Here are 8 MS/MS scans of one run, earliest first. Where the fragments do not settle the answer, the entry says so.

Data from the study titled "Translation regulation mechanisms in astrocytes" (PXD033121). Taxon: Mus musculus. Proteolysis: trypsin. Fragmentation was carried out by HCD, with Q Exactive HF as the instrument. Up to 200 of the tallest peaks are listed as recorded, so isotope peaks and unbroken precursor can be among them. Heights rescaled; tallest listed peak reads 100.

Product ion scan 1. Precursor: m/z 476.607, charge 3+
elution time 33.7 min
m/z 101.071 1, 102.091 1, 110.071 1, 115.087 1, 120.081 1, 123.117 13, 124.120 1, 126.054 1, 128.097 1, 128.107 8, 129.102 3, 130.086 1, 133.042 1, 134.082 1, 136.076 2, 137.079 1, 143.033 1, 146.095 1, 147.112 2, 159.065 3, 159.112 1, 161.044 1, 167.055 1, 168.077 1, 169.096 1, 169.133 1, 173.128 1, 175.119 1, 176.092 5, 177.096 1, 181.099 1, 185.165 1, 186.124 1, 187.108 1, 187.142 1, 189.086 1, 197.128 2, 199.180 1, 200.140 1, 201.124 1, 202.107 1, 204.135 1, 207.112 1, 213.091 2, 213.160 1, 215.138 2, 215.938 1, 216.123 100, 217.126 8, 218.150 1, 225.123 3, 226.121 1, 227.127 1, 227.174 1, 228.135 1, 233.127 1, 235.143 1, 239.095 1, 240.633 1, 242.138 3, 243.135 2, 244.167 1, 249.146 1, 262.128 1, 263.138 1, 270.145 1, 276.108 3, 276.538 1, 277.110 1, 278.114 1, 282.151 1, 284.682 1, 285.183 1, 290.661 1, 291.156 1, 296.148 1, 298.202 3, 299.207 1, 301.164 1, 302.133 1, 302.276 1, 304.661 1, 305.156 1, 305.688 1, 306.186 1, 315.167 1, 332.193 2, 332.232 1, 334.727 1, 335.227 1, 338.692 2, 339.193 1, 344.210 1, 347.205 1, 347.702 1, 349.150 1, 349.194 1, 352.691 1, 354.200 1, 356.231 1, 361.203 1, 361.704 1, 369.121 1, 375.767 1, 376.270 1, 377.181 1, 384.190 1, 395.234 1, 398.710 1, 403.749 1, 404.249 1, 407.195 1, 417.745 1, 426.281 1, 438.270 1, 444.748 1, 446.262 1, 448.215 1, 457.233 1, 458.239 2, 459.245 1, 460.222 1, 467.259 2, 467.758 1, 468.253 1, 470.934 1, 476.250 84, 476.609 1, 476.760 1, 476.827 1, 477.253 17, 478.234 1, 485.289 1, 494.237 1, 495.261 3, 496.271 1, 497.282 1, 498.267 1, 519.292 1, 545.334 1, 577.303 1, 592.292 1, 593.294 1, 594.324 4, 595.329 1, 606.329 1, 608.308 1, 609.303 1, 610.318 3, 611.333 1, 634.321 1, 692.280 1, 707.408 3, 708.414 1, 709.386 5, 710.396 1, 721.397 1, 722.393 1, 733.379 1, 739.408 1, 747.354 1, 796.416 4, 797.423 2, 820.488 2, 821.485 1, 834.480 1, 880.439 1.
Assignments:
m/z 101.071: a1
m/z 129.102: y1-H2O
m/z 130.086: y1-NH3
m/z 136.076: imm Y
m/z 137.079: imm Y 13C
m/z 147.112: y1
m/z 168.077: b2-H2O
m/z 200.140: y2-H2O
m/z 201.124: y2-NH3
m/z 218.150: y2
m/z 240.633: b5^2
m/z 296.148: b6-NH3^2
m/z 304.661: b6^2
m/z 315.167: y3-NH3
m/z 332.193: y3
m/z 352.691: b7-NH3^2
m/z 361.203: b7^2
m/z 361.704: b7^2 13C
m/z 417.745: b8^2
m/z 470.934: parent-NH3^3
m/z 478.234: y4-NH3
m/z 577.303: y5-NH3
m/z 594.324: y5
m/z 595.329: y5 13C
m/z 707.408: y6
m/z 708.414: y6 13C
m/z 721.397: b7
m/z 820.488: y7
m/z 821.485: y7 13C
m/z 834.480: b8
Sequence: QGKS(-h2o)PQLLVYNAK [very low]

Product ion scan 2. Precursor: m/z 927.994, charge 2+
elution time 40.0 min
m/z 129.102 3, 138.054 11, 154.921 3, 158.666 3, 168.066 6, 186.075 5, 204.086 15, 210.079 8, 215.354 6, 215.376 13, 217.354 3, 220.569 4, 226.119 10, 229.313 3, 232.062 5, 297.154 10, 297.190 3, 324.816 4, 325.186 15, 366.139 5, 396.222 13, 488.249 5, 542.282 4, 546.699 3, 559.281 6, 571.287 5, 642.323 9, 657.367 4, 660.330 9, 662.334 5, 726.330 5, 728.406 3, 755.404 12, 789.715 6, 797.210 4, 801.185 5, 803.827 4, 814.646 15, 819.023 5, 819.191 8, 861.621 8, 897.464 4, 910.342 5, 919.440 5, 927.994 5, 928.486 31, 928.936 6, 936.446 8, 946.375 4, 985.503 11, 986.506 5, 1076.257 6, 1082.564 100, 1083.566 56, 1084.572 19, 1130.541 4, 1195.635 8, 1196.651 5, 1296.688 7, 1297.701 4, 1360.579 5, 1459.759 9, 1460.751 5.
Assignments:
m/z 129.102: y1-H2O
m/z 226.119: internal PQ
m/z 297.154: b3
m/z 325.186: internal PQV
m/z 396.222: b4
m/z 488.249: internal PQVY
m/z 559.281: b5
m/z 642.323: b6-H2O
m/z 660.330: b6
m/z 755.404: b7-H2O
m/z 985.503: y8
m/z 986.506: y8 13C
m/z 1082.564: y9
m/z 1083.566: y9 13C
m/z 1084.572: y9 13C2
m/z 1195.635: y10
m/z 1296.688: y11
m/z 1297.701: y11 13C
m/z 1459.759: y12
m/z 1460.751: y12 13C
Sequence: APQVYTIPPPKEQM(cam)AK [very low] / APQVYTIPPPKE(cam)QMAK [very low] / APQVYTIPPPK(cam)EQMAK [very low]
Too few site-determining ions to place the modification firmly.

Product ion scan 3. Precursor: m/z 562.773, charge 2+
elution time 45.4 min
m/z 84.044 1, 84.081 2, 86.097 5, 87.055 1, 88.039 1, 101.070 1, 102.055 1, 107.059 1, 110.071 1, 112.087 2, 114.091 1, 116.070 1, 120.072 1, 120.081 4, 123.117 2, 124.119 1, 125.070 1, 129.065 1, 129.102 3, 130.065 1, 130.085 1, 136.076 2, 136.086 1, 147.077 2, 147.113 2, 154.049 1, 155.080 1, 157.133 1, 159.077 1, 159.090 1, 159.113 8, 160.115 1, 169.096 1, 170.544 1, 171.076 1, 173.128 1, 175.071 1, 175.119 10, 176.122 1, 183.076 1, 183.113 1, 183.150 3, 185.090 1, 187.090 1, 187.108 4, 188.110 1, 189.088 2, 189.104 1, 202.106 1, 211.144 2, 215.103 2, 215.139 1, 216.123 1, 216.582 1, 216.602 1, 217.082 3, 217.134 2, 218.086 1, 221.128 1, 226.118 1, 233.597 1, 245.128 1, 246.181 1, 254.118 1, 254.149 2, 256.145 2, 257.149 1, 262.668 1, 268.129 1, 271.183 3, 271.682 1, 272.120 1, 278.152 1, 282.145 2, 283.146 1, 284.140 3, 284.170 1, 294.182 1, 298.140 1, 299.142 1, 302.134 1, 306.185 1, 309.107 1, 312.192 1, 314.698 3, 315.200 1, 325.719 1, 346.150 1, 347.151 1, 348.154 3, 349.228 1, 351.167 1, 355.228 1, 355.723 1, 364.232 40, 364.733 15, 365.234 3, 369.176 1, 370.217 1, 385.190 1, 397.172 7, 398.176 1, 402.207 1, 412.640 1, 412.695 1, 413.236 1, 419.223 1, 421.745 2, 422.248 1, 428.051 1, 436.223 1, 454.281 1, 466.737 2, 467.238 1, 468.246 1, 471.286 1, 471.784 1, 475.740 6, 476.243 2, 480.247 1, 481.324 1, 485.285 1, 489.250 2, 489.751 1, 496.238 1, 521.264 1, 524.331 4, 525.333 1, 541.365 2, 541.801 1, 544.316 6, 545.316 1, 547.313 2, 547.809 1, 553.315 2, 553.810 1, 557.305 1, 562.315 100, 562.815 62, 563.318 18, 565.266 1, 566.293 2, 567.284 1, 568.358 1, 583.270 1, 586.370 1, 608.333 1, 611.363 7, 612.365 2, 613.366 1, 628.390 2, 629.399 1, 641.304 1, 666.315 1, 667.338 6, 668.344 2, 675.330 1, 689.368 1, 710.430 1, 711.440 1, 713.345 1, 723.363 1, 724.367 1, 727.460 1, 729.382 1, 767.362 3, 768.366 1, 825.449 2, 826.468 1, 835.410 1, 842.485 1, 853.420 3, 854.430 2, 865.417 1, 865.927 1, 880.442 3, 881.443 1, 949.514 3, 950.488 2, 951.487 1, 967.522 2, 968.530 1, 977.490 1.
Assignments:
m/z 84.081: imm K-NH3
m/z 120.081: imm F
m/z 129.102: y1-H2O
m/z 130.085: y1-NH3
m/z 147.077: a2
m/z 147.113: y1
m/z 159.090: imm W
m/z 175.071: b2
m/z 419.223: y5
m/z 466.737: y9-H2O^2
m/z 467.238: y9-H2O^2 13C
m/z 475.740: y9^2
m/z 476.243: y9^2 13C
m/z 566.293: y6
m/z 667.338: y7
m/z 668.344: y7 13C
m/z 835.410: y8-H2O
m/z 853.420: y8
m/z 854.430: y8 13C
Sequence: SSPWTFGGGTK [high]
Specificity: one end was not made by the enzyme

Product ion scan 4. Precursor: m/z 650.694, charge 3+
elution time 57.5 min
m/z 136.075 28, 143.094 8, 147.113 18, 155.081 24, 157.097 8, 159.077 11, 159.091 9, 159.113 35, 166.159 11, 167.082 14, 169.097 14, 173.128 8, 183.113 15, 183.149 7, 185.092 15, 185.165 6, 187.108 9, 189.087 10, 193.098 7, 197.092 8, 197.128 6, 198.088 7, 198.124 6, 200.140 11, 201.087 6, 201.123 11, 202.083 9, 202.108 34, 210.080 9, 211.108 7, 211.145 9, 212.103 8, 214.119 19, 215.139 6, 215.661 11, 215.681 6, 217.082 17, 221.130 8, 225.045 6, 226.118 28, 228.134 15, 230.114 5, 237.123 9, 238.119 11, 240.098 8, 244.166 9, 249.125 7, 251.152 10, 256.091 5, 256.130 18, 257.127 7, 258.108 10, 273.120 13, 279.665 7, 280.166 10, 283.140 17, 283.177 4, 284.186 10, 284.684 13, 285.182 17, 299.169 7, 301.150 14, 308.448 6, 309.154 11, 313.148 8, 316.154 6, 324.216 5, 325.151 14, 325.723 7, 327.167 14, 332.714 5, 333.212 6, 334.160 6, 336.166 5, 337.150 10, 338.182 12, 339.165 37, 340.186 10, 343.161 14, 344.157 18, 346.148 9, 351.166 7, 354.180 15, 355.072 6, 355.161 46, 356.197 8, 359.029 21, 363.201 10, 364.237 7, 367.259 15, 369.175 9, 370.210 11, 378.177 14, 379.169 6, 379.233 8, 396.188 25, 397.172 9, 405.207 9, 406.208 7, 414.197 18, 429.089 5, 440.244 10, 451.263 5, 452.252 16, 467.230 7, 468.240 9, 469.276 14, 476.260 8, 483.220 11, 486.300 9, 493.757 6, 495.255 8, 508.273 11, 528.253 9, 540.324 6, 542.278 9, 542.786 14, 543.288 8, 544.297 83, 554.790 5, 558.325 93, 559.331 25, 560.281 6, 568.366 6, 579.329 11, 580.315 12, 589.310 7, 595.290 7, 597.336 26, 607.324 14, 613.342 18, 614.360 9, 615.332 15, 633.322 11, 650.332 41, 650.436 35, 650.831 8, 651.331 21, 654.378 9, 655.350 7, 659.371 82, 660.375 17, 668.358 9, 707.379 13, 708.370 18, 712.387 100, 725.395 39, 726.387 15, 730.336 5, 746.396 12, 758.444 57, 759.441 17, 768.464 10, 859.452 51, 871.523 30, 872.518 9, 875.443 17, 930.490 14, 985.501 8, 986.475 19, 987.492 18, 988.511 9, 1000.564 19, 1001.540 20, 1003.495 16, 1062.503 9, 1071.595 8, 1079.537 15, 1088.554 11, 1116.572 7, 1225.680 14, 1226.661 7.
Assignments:
m/z 147.113: y1
m/z 200.140: a2
m/z 211.108: b2-NH3
m/z 226.118: internal PGA
m/z 228.134: b2
m/z 238.119: internal TPG-H2O
m/z 240.098: internal GAE-H2O
m/z 256.130: internal TPG
m/z 258.108: internal GAE
m/z 279.665: y6^2
m/z 283.140: internal QPG
m/z 313.148: internal PGAS
m/z 327.167: internal TPGA
m/z 333.212: y3
m/z 338.182: b3-H2O
m/z 339.165: b3-NH3
m/z 354.180: internal QQP
m/z 355.161: internal PGAE
m/z 356.197: b3
m/z 370.210: internal QLQ
m/z 451.263: b4-H2O
m/z 452.252: b4-NH3
m/z 469.276: b4
m/z 558.325: y6
m/z 559.331: y6 13C
m/z 579.329: b5-H2O
m/z 597.336: b5
m/z 613.342: y13^2
m/z 659.371: y7
m/z 660.375: y7 13C
m/z 707.379: b6-H2O
m/z 708.370: b6-NH3
m/z 725.395: b6
m/z 758.444: y8
m/z 759.441: y8 13C
m/z 871.523: y9
m/z 1000.564: y10
m/z 1071.595: y11
m/z 1225.680: y13
Sequence: QVQLQQPGAELVTPGASVK [moderate]

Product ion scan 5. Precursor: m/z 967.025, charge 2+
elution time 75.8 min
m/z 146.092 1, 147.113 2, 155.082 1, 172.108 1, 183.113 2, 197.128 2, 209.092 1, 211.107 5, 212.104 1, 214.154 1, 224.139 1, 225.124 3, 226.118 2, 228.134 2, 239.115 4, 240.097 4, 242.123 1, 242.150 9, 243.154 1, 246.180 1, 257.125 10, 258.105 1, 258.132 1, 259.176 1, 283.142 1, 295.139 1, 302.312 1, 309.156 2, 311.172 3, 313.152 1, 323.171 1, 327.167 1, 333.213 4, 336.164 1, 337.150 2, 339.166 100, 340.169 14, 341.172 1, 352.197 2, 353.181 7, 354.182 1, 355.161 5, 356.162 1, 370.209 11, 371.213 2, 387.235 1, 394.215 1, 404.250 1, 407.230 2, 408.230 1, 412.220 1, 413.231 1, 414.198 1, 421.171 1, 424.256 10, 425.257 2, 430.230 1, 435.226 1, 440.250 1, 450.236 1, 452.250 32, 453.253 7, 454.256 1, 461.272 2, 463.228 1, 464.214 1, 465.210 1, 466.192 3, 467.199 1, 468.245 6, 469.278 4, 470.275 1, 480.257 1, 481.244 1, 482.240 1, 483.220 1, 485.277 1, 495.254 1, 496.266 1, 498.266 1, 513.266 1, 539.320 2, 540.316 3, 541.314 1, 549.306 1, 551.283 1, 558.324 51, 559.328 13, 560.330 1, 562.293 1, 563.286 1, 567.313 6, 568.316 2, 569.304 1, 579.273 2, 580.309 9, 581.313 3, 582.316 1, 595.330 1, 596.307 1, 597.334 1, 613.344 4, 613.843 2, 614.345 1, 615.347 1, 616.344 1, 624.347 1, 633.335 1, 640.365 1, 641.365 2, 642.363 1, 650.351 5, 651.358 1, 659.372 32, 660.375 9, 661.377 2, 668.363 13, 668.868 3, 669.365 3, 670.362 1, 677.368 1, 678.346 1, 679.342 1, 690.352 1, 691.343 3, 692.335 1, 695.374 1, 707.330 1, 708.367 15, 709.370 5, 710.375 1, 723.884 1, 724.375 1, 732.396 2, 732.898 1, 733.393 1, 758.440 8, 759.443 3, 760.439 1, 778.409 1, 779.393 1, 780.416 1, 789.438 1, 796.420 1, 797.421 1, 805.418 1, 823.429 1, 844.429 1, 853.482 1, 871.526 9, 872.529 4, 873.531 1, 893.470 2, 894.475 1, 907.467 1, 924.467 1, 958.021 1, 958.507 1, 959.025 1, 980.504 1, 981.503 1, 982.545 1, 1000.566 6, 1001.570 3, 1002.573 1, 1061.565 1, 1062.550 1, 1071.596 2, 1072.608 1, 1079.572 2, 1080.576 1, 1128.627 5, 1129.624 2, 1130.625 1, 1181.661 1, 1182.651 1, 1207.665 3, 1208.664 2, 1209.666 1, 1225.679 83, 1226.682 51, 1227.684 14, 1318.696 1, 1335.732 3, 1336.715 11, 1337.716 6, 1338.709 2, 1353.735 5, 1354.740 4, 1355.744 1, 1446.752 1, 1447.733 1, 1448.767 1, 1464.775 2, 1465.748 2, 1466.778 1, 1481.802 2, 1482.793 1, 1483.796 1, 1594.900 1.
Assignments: nothing assigned
Sequence: no reliable match

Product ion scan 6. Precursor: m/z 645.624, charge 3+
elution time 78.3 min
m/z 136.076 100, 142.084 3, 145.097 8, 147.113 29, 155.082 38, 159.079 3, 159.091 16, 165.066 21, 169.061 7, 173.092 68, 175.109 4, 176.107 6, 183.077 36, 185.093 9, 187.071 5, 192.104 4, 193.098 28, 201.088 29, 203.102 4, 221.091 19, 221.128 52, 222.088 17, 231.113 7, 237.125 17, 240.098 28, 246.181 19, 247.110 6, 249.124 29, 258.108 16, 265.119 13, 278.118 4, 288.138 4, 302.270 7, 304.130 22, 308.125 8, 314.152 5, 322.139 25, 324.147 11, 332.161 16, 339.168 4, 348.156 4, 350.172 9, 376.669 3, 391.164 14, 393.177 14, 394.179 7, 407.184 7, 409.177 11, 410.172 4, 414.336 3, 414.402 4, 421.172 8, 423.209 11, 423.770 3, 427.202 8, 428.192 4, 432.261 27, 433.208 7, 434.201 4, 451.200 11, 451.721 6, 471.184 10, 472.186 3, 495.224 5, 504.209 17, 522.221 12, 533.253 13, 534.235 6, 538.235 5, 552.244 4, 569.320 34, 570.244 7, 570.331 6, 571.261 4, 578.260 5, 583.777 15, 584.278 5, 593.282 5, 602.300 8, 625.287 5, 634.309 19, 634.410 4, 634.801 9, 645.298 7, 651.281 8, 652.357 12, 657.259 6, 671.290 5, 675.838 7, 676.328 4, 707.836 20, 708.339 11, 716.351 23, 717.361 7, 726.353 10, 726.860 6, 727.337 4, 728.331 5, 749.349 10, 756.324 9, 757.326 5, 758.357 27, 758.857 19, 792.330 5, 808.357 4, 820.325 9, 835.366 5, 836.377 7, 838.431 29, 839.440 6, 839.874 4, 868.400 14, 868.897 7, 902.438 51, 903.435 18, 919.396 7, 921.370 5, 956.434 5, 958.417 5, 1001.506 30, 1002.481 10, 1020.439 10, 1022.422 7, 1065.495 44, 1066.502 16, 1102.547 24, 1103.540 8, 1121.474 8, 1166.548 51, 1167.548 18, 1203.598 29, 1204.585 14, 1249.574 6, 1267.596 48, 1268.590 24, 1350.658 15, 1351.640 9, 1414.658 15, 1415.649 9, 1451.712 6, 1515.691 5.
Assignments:
m/z 136.076: imm Y
m/z 147.113: y1
m/z 159.091: imm W
m/z 173.092: a2
m/z 183.077: b2-H2O
m/z 201.088: b2
m/z 240.098: b3-H2O
m/z 246.181: y2
m/z 258.108: b3
m/z 308.125: internal SGY
m/z 350.172: y5-NH3^2
m/z 393.177: a4
m/z 394.179: a4 13C
m/z 421.172: b4
m/z 432.261: y3
m/z 451.721: y6^2
m/z 471.184: internal WM(ox)H
m/z 472.186: internal WM(ox)H 13C
m/z 533.253: y7^2
m/z 569.320: y4
m/z 652.357: y5-CH4SO
m/z 657.259: internal WM(ox)HW
m/z 716.351: y5
m/z 717.361: y5 13C
m/z 756.324: b7
m/z 757.326: b7 13C
m/z 838.431: y6-CH4SO
m/z 839.440: y6-CH4SO 13C
m/z 902.438: y6
m/z 903.435: y6 13C
m/z 1001.506: y7-CH4SO
m/z 1065.495: y7
m/z 1066.502: y7 13C
Sequence: (ac)-ASGYSFTNYWM(ox)HWVK [high]

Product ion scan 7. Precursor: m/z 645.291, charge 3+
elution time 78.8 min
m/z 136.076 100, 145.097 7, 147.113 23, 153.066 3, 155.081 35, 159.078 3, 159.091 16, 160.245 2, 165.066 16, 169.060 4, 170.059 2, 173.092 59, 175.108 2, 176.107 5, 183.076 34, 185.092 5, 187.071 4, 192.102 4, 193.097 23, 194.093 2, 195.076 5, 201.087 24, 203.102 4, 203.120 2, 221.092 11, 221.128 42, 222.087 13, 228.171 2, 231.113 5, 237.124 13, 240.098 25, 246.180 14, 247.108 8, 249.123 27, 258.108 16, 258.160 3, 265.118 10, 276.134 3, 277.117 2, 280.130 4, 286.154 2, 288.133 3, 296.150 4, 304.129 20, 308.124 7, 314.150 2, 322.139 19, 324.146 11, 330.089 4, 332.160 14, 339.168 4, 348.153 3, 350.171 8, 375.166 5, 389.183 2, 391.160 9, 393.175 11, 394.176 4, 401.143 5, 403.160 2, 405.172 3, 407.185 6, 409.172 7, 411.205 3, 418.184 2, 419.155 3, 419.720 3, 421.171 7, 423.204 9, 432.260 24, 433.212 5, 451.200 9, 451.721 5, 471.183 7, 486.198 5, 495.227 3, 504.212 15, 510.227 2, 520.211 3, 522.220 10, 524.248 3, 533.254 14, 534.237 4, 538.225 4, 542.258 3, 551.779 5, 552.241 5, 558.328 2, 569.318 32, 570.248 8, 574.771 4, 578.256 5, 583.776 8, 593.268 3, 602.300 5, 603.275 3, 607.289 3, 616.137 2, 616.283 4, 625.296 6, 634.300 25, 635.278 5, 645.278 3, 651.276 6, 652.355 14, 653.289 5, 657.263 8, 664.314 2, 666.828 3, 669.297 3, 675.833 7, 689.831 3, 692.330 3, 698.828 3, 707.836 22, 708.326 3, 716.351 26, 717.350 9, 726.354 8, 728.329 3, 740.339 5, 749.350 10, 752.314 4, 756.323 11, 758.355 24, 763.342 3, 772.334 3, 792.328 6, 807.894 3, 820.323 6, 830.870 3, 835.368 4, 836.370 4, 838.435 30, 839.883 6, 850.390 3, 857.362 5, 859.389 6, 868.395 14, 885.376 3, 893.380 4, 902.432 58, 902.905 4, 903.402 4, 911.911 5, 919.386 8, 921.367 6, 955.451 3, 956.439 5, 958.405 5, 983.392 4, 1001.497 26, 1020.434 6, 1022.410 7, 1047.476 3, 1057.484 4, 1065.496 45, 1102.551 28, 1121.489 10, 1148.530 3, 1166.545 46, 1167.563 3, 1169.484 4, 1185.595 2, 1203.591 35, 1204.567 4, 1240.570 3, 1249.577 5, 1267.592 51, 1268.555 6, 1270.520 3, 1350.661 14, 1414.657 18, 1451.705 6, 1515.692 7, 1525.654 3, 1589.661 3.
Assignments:
m/z 136.076: imm Y
m/z 147.113: y1
m/z 159.091: imm W
m/z 185.092: b2
m/z 228.171: y2-H2O
m/z 246.180: y2
m/z 304.129: internal GYT-H2O
m/z 308.124: internal SGY
m/z 322.139: internal GYT
m/z 350.171: y5-NH3^2
m/z 405.172: b4
m/z 409.172: internal SGYT
m/z 419.720: y6-CH4SO^2
m/z 432.260: y3
m/z 451.721: y6^2
m/z 471.183: internal WM(ox)H
m/z 533.254: y7^2
m/z 569.318: y4
m/z 570.248: internal M(ox)HWV
m/z 625.296: a6
m/z 635.278: b6-H2O
m/z 652.355: y5-CH4SO
m/z 653.289: b6
m/z 657.263: internal WM(ox)HW
m/z 716.351: y5
m/z 717.350: y5 13C
m/z 838.435: y6-CH4SO
m/z 885.376: b14-H2O^2
m/z 902.432: y6
m/z 1001.497: y7-CH4SO
m/z 1065.496: y7
Sequence: (+26)-ASGYTFTDYWM(ox)HWVK [high]

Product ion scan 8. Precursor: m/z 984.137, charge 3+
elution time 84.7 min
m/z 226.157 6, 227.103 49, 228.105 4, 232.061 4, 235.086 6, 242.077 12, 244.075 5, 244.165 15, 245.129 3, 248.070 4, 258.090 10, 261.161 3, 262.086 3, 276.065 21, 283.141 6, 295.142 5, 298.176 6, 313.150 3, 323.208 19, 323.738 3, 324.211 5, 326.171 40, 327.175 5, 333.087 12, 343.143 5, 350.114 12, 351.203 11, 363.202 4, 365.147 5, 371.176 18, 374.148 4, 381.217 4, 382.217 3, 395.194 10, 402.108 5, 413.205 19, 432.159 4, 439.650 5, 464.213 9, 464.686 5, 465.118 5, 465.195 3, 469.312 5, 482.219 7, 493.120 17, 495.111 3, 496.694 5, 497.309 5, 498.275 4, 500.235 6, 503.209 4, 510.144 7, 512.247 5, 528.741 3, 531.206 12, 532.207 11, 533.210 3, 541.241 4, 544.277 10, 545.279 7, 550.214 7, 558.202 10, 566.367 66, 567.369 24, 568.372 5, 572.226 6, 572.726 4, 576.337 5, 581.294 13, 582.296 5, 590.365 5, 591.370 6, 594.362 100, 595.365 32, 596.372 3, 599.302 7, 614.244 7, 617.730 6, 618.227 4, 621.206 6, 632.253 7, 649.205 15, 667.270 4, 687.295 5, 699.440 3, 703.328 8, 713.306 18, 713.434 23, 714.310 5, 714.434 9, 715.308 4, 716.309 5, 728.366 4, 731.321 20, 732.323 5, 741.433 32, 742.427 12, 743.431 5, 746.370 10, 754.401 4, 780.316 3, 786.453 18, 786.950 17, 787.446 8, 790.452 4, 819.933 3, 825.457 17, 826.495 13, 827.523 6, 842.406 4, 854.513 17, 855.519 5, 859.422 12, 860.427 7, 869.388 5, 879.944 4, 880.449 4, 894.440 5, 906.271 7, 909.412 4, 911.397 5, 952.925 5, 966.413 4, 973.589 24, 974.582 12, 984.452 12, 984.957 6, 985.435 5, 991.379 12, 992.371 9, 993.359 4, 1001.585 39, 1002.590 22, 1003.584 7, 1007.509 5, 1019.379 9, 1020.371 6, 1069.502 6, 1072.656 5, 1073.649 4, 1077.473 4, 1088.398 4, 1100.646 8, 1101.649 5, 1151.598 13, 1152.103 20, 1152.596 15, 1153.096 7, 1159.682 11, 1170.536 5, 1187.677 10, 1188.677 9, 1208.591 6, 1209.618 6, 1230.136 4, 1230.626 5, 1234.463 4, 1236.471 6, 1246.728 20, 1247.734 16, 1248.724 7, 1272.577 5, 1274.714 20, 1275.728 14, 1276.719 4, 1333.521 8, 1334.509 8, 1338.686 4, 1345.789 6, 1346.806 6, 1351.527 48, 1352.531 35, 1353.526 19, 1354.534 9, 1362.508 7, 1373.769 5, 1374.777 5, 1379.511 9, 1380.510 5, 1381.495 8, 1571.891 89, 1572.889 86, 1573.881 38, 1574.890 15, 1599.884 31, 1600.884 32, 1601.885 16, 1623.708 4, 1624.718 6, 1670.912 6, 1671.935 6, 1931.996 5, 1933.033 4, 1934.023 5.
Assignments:
m/z 226.157: y2-H2O
m/z 244.165: y2
m/z 248.070: a2
m/z 276.065: b2
m/z 298.176: internal TVP
m/z 326.171: internal VPE
m/z 327.175: internal VPE 13C
m/z 333.087: b3
m/z 351.203: internal PPK(fo)
m/z 371.176: internal PC(cam)I
m/z 413.205: internal PEVS
m/z 439.650: b7^2
m/z 493.120: b4
m/z 497.309: y4
m/z 498.275: internal FPPK(fo)
m/z 500.235: internal PEVSS
m/z 531.206: internal PC(cam)IC(cam)
m/z 594.362: y5
m/z 595.365: y5 13C
m/z 596.372: y5 13C2
m/z 599.302: internal PEVSSV
m/z 617.730: b10-H2O^2
m/z 618.227: b10-H2O^2 13C
m/z 621.206: b5
m/z 632.253: internal PC(cam)IC(cam)T
m/z 667.270: b11-H2O^2
m/z 731.321: internal PC(cam)IC(cam)TV
m/z 732.323: internal PC(cam)IC(cam)TV 13C
m/z 741.433: y6
m/z 780.316: b13-H2O^2
m/z 854.513: y7
m/z 855.519: y7 13C
m/z 966.413: b17-H2O^2
m/z 991.379: b8
m/z 1001.585: y8
m/z 1002.590: y8 13C
m/z 1100.646: y9
m/z 1101.649: y9 13C
m/z 1187.677: y10
m/z 1188.677: y10 13C
m/z 1234.463: b10-H2O
m/z 1274.714: y11
m/z 1275.728: y11 13C
m/z 1333.521: b11-H2O
m/z 1334.509: b11-NH3
m/z 1351.527: b11
m/z 1352.531: b11 13C
m/z 1353.526: b11 13C2
m/z 1354.534: b11 13C3
m/z 1373.769: y12
m/z 1374.777: y12 13C
m/z 1599.884: y14
m/z 1600.884: y14 13C
m/z 1601.885: y14 13C2
Sequence: DC(cam)GC(cam)KPC(cam)IC(cam)TVPEVSSVFIFPPK(fo)PK [low] / DC(cam)GC(cam)K(fo)PC(cam)IC(cam)TVPEVSSVFIFPPKPK [very low]
Too few site-determining ions to place the modification firmly.